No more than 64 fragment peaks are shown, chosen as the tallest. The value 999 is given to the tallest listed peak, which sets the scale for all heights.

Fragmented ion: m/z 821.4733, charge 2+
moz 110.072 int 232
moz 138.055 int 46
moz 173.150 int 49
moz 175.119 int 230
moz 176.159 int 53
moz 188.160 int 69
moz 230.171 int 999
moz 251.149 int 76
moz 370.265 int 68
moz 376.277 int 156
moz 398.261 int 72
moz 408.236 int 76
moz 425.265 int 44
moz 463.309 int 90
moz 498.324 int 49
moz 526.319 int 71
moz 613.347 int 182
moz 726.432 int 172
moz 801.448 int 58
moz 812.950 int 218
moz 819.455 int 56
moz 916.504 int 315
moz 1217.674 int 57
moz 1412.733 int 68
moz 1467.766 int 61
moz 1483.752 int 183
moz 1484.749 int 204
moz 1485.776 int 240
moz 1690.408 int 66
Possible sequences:
* [+229.1629]-PAQSLPASHVHLR (99%)
Modifications: a TMT 6/10/11-plex tag on the N-terminus
Chemical formula: C70[13C]4H121N22[15N]O19
Calculated mass: 1640.9314 Da
Source protein: Alpha-2-macroglobulin (A2M, A0ABI7YCN6)
Organism: Felis catus
Precursor neutral mass: 1640.932 Da
Assigned peaks: 175.12 y1; 425.27 y3; 819.46 y7; 916.50 y8; 398.26 b2; 526.32 b3; 613.35 b4; 726.43 b5; 1217.67 b10; 408.24 y3-NH3; 801.45 y7-H2O; 370.27 a2; 498.32 a3; 812.95 p-NH3++; 251.15 int HL; 110.07 Imm-H; 230.17 tag ion

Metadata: Taxon: Felis catus. The study looks for serum protein biomarkers of feline primary cardiomyopathy with congestive heart failure. Serum from cats with cardiomyopathy and congestive heart failure, cats with asymptomatic cardiomyopathy and healthy cats was compared by TMT-based quantitative proteomics. Each run is a TMT sixplex pool of five samples plus a pooled internal standard. Sample details: material: serum. The digesting enzyme was trypsin. Recorded on Q Exactive.